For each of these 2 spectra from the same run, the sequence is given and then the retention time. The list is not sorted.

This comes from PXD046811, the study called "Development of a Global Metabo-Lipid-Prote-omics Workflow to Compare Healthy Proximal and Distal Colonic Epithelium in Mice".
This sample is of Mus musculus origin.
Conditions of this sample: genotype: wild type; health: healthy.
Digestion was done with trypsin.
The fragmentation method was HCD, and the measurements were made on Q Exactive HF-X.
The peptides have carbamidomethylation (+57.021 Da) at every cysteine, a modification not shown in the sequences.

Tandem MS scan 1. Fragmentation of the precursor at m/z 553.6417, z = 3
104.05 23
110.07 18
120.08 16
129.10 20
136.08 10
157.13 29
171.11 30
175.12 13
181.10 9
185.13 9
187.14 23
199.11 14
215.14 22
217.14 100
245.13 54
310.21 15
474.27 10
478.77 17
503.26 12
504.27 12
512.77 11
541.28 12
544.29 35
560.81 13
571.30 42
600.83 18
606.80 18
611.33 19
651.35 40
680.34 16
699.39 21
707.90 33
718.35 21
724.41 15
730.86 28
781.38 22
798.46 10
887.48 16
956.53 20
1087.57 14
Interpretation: MLITIMGTVKPNANR
Estimated probability: 0.99
Identified fragments:
- Imm-M, 104.05
- y1, 175.12
- int IT-CO, 187.14
- int IT, 215.14
- a2, 217.14
- b2, 245.13
- y9^2, 478.77
- y10^2, 544.29
- y5, 571.30
- y11^2, 600.83
- y12^2, 651.35
- y6, 699.39
- y13^2, 707.90
- y7, 798.46
- y9, 956.53
- y10, 1087.57
Elution time: 80.3 minutes

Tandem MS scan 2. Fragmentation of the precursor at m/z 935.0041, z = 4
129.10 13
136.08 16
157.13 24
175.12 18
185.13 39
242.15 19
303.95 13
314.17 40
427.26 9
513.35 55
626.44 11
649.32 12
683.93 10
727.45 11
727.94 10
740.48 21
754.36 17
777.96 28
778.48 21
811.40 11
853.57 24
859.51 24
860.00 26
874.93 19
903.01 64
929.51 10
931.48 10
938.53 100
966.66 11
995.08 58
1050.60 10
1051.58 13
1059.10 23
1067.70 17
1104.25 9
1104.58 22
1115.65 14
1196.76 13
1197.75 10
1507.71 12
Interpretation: IAELCANSIKDYELQLASYTSGLETLLNIPIKR
Estimated probability: 0.99
Identified fragments:
- Imm-Y, 136.08
- a2, 157.13
- y1, 175.12
- b2, 185.13
- int LQ, 242.15
- b3, 314.17
- b4, 427.26
- y4, 513.35
- y5, 626.44
- y12^2, 683.93
- y13^2, 727.45
- y6, 740.48
- b13^2, 754.36
- y14^2, 777.96
- y7, 853.57
- y15^2, 859.51
- b15^2, 874.93
- y16^2, 903.01
- b16^2, 931.48
- y17^2, 938.53
- y8, 966.66
- y18^2, 995.08
- y19-NH3^2, 1050.60
- y19^2, 1059.10
- y9, 1067.70
- y29^3, 1104.25
- y20^2, 1115.65
- b13, 1507.71
Elution time: 129.1 minutes